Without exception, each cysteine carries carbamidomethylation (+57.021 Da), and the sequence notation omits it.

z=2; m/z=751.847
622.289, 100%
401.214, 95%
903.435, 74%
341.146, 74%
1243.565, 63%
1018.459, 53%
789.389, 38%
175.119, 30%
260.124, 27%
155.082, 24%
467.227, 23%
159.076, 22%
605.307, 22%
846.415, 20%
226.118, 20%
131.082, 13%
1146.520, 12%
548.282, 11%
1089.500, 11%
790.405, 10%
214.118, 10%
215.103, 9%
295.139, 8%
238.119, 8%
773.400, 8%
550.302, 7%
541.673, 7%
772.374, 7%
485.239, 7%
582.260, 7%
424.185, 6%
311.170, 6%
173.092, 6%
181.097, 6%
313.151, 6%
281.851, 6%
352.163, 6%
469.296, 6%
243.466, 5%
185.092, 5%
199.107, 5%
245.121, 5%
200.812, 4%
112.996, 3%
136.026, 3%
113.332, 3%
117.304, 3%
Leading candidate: SATPGADGGPSGFPER
Assignment confidence: 0.99
Mods: none
Bond coverage: 12 of 15
Source protein: Thyrotropin-releasing hormone-degrading ectoenzyme (TRHDE, Q9UKU6)
Organism: Homo sapiens
Neutral mass: 1501.679 Da
Assignments:
622.289, 100% "y13²⁺"
401.214, 95% "y3"
903.435, 74% "y9"
341.146, 74% "PGAD internal"
1243.565, 63% "y13"
1018.459, 53% "y10"
789.389, 38% "y7"
175.119, 30% "y1"
260.124, 27% "b3"
155.082, 24% "PG internal"
467.227, 23% "b6-H2O"
159.076, 22% "b2"
605.307, 22% "y5"
846.415, 20% "y8"
226.118, 20% "PGA internal"
131.082, 13% "a2"
1146.520, 12% "y12"
548.282, 11% "y4"
1089.500, 11% "y11"
790.405, 10% "n/a"
214.118, 10% "n/a"
215.103, 9% "n/a"
295.139, 8% "n/a"
238.119, 8% "n/a"
773.400, 8% "n/a"
550.302, 7% "n/a"
541.673, 7% "n/a"
772.374, 7% "n/a"
485.239, 7% "b6"
582.260, 7% "n/a"
424.185, 6% "n/a"
311.170, 6% "n/a"
173.092, 6% "AT internal"
181.097, 6% "TP-H2O internal"
313.151, 6% "n/a"
281.851, 6% "n/a"
352.163, 6% "n/a"
469.296, 6% "n/a"
243.466, 5% "n/a"
185.092, 5% "PS internal"
199.107, 5% "TP internal"
245.121, 5% "n/a"
200.812, 4% "n/a"
112.996, 3% "n/a"
136.026, 3% "n/a"
113.332, 3% "n/a"
117.304, 3% "n/a"

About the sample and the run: Organism: Homo sapiens. Fragmentation = HCD.